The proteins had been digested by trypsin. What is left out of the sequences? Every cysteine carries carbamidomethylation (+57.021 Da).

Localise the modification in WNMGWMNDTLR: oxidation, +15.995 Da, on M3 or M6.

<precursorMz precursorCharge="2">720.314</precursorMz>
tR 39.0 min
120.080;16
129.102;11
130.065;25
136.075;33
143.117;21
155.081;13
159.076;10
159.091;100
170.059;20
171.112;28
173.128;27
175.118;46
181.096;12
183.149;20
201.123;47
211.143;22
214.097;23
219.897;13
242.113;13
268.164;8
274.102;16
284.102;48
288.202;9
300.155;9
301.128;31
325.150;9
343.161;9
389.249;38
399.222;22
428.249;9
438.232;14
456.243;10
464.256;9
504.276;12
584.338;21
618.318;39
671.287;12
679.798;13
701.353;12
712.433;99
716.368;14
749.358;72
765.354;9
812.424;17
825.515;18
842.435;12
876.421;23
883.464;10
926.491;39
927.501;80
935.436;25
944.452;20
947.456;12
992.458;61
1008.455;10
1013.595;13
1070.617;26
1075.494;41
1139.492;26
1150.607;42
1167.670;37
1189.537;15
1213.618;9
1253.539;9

The assignment to M3 agrees with y6 at 749.358, y7 at 935.436 and y8 at 992.458, while the assignment to M6 does not. Assigned site M3: WNM[Oxidation]GWMNDTLR.

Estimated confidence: 99%
Peak labels: imm W = 159.091 | y1 = 175.118 | b2-NH3 = 284.102 | y2 = 288.202 | b2 = 301.128 | y3 = 389.249 | y4 = 504.276 | y5 = 618.318 | y6 = 749.358 | y7 = 935.436 | y8 = 992.458 | y9-CH4SO = 1075.494 | y9 = 1139.492 | y10-CH4SO = 1189.537 | y10 = 1253.539